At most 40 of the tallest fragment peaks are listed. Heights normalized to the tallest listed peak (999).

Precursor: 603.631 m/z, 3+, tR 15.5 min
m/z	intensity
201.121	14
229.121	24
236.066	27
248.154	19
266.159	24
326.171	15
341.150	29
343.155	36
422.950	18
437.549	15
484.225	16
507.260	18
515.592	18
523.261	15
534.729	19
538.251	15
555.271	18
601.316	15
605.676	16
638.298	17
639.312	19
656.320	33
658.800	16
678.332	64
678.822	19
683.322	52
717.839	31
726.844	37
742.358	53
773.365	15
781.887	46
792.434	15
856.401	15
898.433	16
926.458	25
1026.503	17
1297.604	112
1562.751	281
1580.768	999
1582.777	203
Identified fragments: y(13) 1580.768; y(13)-H2O 1562.751; y(11)++ 678.332; y(12)++ 742.358; y(5) 683.322; y(13)-H2O++ 781.887; PQDTLT internal 656.320; b(2) 229.121; y(2)-H2O 266.159; y(8) 1026.503; b(3) 326.171; a(2) 201.121
Call: DIPQDTLTIEHFDHK
Match confidence: 90%
Other contenders: nothing close
Calculated mass: 1807.8741 Da
Backbone bonds with an ion: 5 of 14
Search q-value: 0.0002
Taxon: Saccharomyces cerevisiae
Stretches of unproven order: D1-I2, D5-L7, T8-E10, H11-K15

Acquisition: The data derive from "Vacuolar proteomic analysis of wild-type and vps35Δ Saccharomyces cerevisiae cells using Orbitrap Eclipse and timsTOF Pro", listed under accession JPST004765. The sample under study is from Saccharomyces cerevisiae. Conditions of this sample: strain: BY4741; material: isolated vacuoles; genotype: wild type; time: stationary phase. Digest: trypsin.